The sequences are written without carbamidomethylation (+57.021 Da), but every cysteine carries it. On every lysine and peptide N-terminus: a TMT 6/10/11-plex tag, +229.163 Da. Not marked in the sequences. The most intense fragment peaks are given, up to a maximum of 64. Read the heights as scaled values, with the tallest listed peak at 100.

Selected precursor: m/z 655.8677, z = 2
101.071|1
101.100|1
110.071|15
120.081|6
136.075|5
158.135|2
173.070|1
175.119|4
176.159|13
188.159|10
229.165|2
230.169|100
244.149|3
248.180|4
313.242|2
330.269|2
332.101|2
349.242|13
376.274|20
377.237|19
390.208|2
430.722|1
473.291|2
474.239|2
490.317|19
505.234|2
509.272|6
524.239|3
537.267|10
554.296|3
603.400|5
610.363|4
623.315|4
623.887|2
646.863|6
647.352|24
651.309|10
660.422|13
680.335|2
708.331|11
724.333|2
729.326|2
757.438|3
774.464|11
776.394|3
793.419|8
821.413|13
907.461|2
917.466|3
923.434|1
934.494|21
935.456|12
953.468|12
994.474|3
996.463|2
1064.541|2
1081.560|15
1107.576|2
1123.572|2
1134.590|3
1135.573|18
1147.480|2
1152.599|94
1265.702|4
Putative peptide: FCNGLNK
Estimated probability: 99%
Other candidates: none
Theoretical neutral mass: 1309.7218 Da | Error: -0.8 ppm | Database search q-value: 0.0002 | Residues whose order the peaks leave open: none
Peak annotations:
mz,ion
230.17,whole tag
647.35,precursor-17^2
934.49,y6
376.27,y1
377.24,b1
490.32,y2
821.41,b5
349.24,a1
660.42,y4
935.46,b6
708.33,b4
774.46,y5
651.31,b3
537.27,b2
793.42,a5
646.86,precursor-18^2
509.27,a2
120.08,imm(F)
603.40,y3
623.32,a3
757.44,y5-17
473.29,y2-17
332.10,CNG internal
680.34,a4
907.46,a6

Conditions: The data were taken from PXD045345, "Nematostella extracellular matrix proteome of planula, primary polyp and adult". The biological material was derived from Nematostella vectensis. Conditions of this sample: material: decellularized mesoglea (extracellular matrix). Peptides were generated by digestion with trypsin. The instrument was Q Exactive.